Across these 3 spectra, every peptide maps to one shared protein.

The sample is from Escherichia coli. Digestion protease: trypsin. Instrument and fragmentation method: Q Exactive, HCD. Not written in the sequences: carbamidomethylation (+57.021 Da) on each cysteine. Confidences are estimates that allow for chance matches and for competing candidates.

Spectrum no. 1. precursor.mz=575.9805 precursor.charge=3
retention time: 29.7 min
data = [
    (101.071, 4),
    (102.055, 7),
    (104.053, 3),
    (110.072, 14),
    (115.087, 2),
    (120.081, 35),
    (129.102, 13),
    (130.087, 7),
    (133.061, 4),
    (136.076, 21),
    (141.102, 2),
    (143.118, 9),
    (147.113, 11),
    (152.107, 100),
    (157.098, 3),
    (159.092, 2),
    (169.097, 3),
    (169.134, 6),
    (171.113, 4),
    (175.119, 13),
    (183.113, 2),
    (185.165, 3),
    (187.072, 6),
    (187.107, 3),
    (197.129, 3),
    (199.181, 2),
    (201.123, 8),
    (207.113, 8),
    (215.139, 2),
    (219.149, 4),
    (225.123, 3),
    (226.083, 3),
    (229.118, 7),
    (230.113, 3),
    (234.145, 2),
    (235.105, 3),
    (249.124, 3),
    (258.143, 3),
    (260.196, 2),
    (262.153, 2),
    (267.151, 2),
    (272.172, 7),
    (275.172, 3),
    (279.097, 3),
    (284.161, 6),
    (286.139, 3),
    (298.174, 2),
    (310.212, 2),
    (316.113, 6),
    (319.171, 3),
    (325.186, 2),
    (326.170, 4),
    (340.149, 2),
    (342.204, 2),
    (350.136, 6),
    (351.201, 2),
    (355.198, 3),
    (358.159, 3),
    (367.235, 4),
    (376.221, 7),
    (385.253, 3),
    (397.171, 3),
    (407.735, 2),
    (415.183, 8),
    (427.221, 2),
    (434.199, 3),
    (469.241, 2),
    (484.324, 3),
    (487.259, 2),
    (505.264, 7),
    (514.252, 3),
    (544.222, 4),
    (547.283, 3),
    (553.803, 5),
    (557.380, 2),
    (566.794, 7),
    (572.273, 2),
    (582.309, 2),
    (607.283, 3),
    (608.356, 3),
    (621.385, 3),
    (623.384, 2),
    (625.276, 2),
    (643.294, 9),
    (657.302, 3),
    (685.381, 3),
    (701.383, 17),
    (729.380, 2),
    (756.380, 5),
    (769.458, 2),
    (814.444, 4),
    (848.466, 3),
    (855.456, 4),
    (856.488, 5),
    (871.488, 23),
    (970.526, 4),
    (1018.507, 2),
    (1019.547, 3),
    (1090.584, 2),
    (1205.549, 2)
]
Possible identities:
1. VGEEVEIVGIK[Crotonyl]ETQK (99%)
Fragment annotation: 871.488 (y7), 701.383 (y5), 129.102 (a2), 147.113 (y1), 643.294 (b6), 415.183 (b4), 376.221 (y3), 102.055 (imm E), 130.087 (y1-NH3), 505.264 (y4), 316.113 (int(GEE)), 756.380 (b7), 367.235 (int(GIK[Crotonyl])), 101.071 (imm Q), 258.143 (a3), 514.252 (b5), 157.098 (b2), 286.139 (b3), 358.159 (int(EEV)), 397.171 (b4-H2O), 275.172 (y2), 340.149 (int(EEV-H2O)), 342.204 (int(VEI)), 427.221 (int(K[Crotonyl]ET)), 407.735 (y6²⁺)

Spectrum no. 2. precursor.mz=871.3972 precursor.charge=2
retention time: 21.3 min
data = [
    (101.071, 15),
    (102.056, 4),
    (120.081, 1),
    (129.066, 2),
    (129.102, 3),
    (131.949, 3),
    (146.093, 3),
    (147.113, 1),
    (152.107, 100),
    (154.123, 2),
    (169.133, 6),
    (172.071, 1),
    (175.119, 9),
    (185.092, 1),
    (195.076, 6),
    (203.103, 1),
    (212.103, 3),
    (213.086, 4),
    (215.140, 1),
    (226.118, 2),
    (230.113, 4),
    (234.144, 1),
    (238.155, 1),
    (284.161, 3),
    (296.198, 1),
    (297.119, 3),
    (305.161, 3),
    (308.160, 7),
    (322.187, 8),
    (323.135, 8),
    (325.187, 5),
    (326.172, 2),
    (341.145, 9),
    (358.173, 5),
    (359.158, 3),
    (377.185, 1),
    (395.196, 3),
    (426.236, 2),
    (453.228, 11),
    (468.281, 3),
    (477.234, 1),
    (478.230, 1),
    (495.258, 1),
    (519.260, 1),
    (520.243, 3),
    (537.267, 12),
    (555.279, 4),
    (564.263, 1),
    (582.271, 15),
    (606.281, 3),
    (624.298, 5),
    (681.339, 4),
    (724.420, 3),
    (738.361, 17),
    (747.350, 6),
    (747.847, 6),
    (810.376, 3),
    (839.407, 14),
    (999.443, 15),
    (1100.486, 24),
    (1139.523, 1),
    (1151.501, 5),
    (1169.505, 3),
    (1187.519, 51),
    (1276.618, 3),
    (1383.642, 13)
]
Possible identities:
1. ETQK[Crotonyl]STCTGVEMFR (99%)
Fragment annotation: 1187.519 (y10), 1100.486 (y9), 738.361 (y6), 999.443 (y8), 101.071 (imm Q), 582.271 (y4), 839.407 (y7), 1383.642 (y11), 537.267 (b4-H2O), 453.228 (y3), 175.119 (y1), 341.145 (b3-H2O), 322.187 (y2), 747.847 (y12-NH3²⁺), 747.350 (y12-H2O²⁺), 325.187 (int(QK[Crotonyl])), 624.298 (b5-H2O), 230.113 (int(TQ)), 555.279 (b4), 213.086 (b2-H2O), 681.339 (y5), 102.056 (a1), 359.158 (b3), 1169.505 (y10-H2O), 284.161 (int(K[Crotonyl]S)), 212.103 (int(TQ-H2O)), 305.161 (y2-NH3), 426.236 (int(TQK[Crotonyl])), 564.263 (y4-H2O), 120.081 (imm F), 203.103 (a2)

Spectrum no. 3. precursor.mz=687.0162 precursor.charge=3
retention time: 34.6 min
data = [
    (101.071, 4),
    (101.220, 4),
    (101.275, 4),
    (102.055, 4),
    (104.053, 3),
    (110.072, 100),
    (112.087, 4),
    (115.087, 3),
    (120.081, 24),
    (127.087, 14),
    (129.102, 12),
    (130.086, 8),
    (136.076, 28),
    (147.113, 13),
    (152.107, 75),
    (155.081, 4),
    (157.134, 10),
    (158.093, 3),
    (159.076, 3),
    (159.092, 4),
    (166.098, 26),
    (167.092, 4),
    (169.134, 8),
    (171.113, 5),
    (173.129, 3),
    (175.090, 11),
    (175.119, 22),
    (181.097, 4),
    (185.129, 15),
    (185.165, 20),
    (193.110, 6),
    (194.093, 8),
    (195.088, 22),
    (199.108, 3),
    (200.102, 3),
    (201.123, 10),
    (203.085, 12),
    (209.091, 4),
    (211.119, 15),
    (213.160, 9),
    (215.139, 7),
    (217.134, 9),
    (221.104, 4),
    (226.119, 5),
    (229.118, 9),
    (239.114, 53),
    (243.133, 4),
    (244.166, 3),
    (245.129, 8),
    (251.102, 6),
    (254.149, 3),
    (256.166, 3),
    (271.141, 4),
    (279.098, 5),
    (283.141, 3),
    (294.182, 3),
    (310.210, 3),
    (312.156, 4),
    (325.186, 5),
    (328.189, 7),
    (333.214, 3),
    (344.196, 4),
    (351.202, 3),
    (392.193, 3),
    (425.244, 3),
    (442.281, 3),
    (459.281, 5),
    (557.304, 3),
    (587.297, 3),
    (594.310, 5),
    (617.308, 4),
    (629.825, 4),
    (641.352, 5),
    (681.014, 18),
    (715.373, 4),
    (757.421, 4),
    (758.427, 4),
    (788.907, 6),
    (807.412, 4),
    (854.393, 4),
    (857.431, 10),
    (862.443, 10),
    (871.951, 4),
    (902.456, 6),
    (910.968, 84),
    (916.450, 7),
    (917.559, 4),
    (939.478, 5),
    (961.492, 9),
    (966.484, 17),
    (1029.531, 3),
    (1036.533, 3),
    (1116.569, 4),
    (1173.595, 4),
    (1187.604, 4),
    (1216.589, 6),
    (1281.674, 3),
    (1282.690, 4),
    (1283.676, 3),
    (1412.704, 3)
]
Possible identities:
1. HTPFFK[Crotonyl]GYRPQFYFR (99%)
Fragment annotation: 110.072 (imm H), 910.968 (y13²⁺), 239.114 (b2), 136.076 (imm Y), 120.081 (imm F), 175.119 (y1), 681.014 (prec-H2O³⁺), 211.119 (a2), 857.431 (y6), 862.443 (y12²⁺), 961.492 (y14²⁺), 217.134 (int(PF-CO)), 245.129 (int(PF)), 788.907 (y11²⁺), 1216.589 (y9-NH3), 902.456 (y13-NH3²⁺), 171.113 (int(TP-CO)), 226.119 (int(PQ)), 617.308 (y9²⁺), 101.071 (imm Q), 221.104 (b2-H2O), 715.373 (y10²⁺), 112.087 (imm R-NH3), 181.097 (int(TP-H2O)), 344.196 (int(FK[Crotonyl])), 158.093 (y1-NH3), 254.149 (int(K[Crotonyl]G)), 199.108 (int(TP)), 1412.704 (y10-NH3)

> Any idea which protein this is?
Elongation factor Tu (tufA, P0A6N3).

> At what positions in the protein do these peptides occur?
VGEEVEIVGIKETQK (239-253), ETQKSTCTGVEMFR (250-263), HTPFFKGYRPQFYFR (320-334).

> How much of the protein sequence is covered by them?
10% coverage, from 40 of 394 residues.